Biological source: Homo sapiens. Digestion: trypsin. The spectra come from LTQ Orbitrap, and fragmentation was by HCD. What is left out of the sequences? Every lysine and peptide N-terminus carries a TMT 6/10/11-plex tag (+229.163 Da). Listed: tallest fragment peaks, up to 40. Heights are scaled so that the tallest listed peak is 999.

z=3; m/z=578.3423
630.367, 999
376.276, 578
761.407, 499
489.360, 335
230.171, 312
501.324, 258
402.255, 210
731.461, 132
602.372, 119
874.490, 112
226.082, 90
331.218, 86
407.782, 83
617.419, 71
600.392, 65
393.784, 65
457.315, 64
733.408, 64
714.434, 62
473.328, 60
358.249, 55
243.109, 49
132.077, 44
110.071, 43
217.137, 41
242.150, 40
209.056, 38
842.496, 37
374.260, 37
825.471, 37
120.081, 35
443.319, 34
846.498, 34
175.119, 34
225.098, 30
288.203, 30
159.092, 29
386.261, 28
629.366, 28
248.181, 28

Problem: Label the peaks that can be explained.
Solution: y1 +K = 376.276; y2 +L = 489.360; y3 +Q = 617.419; y4 +N = 731.461; b1 +T = 331.218; b2 +A = 402.255; b3 +V = 501.324; b4 +E = 630.367; b5 +M = 761.407; b6 +L = 874.490; y3-NH3 = 600.392; y4-NH3 = 714.434; y5-NH3 = 842.496; a2 = 374.260; a3 = 473.328; a4 = 602.372; a5 = 733.408; a6 = 846.498; LQ internal = 242.150; QN internal = 243.109; whole tag = 230.171

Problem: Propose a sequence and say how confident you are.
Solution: TAVEMLQNQLK 99%

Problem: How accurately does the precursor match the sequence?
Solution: Compared with the calculated m/z (578.3392), the error amounts to +5.3 ppm.